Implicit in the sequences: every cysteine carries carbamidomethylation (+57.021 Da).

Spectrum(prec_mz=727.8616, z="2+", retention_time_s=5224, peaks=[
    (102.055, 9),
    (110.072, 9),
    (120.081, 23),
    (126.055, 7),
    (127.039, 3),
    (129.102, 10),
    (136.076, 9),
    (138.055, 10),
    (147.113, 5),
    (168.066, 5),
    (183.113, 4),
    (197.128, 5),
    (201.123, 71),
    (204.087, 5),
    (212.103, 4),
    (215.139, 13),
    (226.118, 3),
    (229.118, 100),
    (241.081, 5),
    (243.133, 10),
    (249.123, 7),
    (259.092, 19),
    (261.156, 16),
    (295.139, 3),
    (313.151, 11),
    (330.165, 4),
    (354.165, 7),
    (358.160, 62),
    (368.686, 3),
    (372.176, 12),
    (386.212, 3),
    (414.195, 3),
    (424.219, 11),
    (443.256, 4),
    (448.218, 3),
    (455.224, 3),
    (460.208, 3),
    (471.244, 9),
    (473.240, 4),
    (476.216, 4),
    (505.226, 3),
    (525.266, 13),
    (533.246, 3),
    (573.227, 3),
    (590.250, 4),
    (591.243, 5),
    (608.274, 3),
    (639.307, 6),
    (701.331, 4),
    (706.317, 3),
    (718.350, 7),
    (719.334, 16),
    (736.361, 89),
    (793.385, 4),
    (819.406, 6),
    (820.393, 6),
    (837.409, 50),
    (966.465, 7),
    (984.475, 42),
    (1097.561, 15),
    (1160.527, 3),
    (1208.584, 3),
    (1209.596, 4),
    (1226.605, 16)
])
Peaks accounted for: 102.055 (imm E); 120.081 (imm F); 129.102 (y1-H2O); 136.076 (imm Y); 147.113 (y1); 201.123 (a2); 212.103 (internal-PN); 215.139 (internal-EL-CO); 229.118 (b2); 241.081 (internal-EE-H2O); 243.133 (internal-EL); 249.123 (internal-FT); 259.092 (internal-EE); 261.156 (y2); 295.139 (internal-TPN-H2O); 313.151 (internal-TPN); 330.165 (a3); 354.165 (internal-EEL-H2O); 358.160 (b3); 368.686 (y6++); 372.176 (internal-EEL); 414.195 (internal-TPNT); 424.219 (y3); 471.244 (b4); 476.216 (internal-PNTY); 525.266 (y4); 639.307 (y5); 718.350 (y6-H2O); 736.361 (y6); 819.406 (y7-H2O); 837.409 (y7); 966.465 (y8-H2O); 984.475 (y8); 1097.561 (y9); 1208.584 (y10-H2O); 1209.596 (y10-H2O M+1); 1226.605 (y10)
Ranking:
1. VEELFTPNTYNK [99%]
PTMs: none
Calculated monoisotopic mass: 1453.7089 Da
Error: -0.2 ppm
Intensity explained: 84%
Bond coverage: 10 of 11
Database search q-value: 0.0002
Order taken from the database: V1-E2

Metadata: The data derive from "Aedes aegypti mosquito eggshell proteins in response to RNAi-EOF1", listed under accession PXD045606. Sampled organism(s): Aedes aegypti aegypti. Proteolysis: trypsin. Acquired on Q Exactive Plus.